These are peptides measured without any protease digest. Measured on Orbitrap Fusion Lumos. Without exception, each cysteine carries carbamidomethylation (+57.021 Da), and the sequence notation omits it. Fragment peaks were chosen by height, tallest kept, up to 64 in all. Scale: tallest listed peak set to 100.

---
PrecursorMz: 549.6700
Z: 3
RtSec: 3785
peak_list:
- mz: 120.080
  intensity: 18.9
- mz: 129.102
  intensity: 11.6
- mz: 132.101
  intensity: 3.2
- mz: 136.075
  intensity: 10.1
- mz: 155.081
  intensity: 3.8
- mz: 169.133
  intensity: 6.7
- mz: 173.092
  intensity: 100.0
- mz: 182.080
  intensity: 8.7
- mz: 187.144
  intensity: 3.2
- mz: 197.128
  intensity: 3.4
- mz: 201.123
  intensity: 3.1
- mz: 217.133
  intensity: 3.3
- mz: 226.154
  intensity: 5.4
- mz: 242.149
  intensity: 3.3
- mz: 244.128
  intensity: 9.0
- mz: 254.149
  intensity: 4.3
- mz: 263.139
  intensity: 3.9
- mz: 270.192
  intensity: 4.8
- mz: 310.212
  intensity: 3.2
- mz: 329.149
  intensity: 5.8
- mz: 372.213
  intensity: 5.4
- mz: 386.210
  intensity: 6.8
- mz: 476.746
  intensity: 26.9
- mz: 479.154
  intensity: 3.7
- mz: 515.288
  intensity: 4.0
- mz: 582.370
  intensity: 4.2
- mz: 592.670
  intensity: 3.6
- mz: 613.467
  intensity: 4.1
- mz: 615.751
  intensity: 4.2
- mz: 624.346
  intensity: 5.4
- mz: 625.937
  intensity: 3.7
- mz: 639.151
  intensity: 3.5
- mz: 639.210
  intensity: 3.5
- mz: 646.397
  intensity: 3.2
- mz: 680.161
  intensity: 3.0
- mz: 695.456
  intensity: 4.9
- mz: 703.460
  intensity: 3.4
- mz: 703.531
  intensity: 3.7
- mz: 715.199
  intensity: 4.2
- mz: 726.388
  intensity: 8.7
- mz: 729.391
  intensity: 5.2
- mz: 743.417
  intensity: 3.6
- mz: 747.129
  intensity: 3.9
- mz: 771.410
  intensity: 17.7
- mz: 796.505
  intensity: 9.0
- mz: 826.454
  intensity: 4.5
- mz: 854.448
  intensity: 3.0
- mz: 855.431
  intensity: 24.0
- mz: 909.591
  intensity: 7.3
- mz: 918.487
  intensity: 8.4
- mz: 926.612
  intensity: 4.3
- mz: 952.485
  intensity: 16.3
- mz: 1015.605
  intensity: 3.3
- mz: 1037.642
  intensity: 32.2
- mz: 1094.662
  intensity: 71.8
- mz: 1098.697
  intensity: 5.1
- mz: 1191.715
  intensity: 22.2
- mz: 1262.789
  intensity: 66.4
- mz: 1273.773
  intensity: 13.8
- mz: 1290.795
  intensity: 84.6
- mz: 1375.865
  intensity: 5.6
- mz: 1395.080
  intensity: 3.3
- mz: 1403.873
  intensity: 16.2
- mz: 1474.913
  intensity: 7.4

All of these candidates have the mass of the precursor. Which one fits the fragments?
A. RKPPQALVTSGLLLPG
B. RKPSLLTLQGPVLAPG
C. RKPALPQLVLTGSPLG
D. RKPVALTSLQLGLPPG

Select B (RKPSLLTLQGPVLAPG). Count the b and y ions that match: 2 for A, 12 for B, 1 for C and 3 for D.

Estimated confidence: 99%
Annotated peaks: {"155.081": "y2-H2O", "169.133": "int(PV-CO)", "173.092": "y2", "197.128": "int(PV)", "201.123": "int(SL)", "226.154": "int(KP)", "242.149": "int(LQ)", "244.128": "y3", "254.149": "int(GPV)", "310.212": "int(PVL)", "582.370": "b5", "695.456": "b6", "796.505": "b7", "909.591": "b8", "1037.642": "b9", "1094.662": "b10", "1191.715": "b11", "1262.789": "a12", "1273.773": "b12-NH3", "1290.795": "b12", "1403.873": "b13", "1474.913": "b14"}